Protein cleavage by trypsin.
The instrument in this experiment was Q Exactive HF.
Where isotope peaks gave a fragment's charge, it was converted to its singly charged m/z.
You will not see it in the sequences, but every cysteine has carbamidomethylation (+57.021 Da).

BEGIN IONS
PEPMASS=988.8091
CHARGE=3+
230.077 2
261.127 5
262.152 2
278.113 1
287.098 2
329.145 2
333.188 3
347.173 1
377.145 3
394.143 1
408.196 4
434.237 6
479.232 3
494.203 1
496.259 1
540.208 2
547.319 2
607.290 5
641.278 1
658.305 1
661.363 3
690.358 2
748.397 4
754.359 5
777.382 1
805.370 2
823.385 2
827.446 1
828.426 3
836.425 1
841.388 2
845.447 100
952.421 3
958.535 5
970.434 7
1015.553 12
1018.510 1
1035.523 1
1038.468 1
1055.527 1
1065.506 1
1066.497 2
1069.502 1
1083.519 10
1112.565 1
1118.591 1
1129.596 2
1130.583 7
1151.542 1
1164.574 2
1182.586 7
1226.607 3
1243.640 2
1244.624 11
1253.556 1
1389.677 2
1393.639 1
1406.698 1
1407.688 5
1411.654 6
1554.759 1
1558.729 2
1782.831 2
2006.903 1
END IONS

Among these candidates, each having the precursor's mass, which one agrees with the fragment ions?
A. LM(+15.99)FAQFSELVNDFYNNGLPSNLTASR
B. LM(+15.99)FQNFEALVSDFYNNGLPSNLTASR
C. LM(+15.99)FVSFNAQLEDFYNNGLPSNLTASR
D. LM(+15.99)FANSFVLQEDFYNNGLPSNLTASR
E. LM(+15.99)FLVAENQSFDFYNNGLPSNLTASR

The peptide is LM(+15.99)FAQFSELVNDFYNNGLPSNLTASR (A). Match counts for b and y ions: 26 for A, 18 for B, 19 for C, 19 for D and 18 for E.

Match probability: 99%
Interpreted peaks: 230.077 internal-ND | 261.127 b2 | 262.152 y2 | 278.113 internal-YN | 329.145 internal-VND | 333.188 y3 | 347.173 internal-FAQ | 377.145 internal-NDF | 408.196 b3 | 434.237 y4 | 479.232 b4 | 540.208 internal-NDFY | 547.319 y5 | 607.290 b5 | 661.363 y6 | 690.358 b6-CH4SO | 748.397 y7 | 754.359 b6 | 777.382 y14++ | 823.385 b7-H2O | 828.426 y8-NH3 | 841.388 b7 | 845.447 y8 | 952.421 b8-H2O | 958.535 y9 | 970.434 b8 | 1015.553 y10 | 1055.527 a9 | 1065.506 b9-H2O | 1066.497 b9-NH3 | 1083.519 b9 | 1112.565 y11-NH3 | 1118.591 b10-CH4SO | 1129.596 y11 | 1164.574 b10-H2O | 1182.586 b10 | 1226.607 y12-NH3 | 1243.640 y12 | 1389.677 y13-NH3 | 1393.639 b12-H2O | 1406.698 y13 | 1411.654 b12 | 1558.729 b13 | 1782.831 y16 | 2006.903 b17